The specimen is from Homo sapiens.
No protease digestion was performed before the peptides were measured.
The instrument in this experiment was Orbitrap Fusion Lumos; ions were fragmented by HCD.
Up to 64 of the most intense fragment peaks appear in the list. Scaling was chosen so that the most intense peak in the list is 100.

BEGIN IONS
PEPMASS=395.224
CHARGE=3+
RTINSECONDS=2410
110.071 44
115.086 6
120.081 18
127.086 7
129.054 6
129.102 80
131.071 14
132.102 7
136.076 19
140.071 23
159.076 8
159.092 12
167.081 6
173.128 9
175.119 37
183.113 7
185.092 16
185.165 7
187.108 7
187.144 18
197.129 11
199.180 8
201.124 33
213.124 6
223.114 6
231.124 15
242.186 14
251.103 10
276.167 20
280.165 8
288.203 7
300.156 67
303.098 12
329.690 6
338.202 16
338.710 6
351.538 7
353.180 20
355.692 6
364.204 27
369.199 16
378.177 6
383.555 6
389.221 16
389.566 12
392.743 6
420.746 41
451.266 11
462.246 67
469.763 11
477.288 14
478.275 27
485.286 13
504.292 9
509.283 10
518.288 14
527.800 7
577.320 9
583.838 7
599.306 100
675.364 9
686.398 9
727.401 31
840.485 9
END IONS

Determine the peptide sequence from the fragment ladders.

The neutral mass calculated from the precursor m/z 395.224 and charge 3+ is 1182.650 Da.

y ladder from the C-terminus, baseline water + proton = 19.018:
y1 175.119: +156.101 = R
y2 276.167: +101.048 = T
y3 462.246: +186.079 = W
y4 599.306: +137.060 = H
y5 727.401: +128.095 = K
y6 840.485: +113.084 = L/I
Interval from the last y ion to the full peptide (MH+): 343.17 = an unread stretch

These singly charged ions give only part of the sequence: (343.17 Da)LKHWTR. Any L could be I.

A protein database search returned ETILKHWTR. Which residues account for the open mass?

The gap of 343.17 is ETI, calculated 343.174.
Its calculated mass is 1182.651 Da, and the precursor gives 1182.650.

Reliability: 99%
Labelled peaks: 599.306 [y4+], 462.246 [y3+], 300.156 [y4++], 110.071 [H immonium], 420.746 [y6++], 175.119 [y1+], 727.401 [y5+], 364.204 [y5++], 276.167 [y2+], 389.221 [prec-H2O+++], 477.288 [y7++], 242.186 [internal LK], 159.092 [W immonium], 840.485 [y6+], 223.114 [y3-NH3++], 355.692 [y5-NH3++]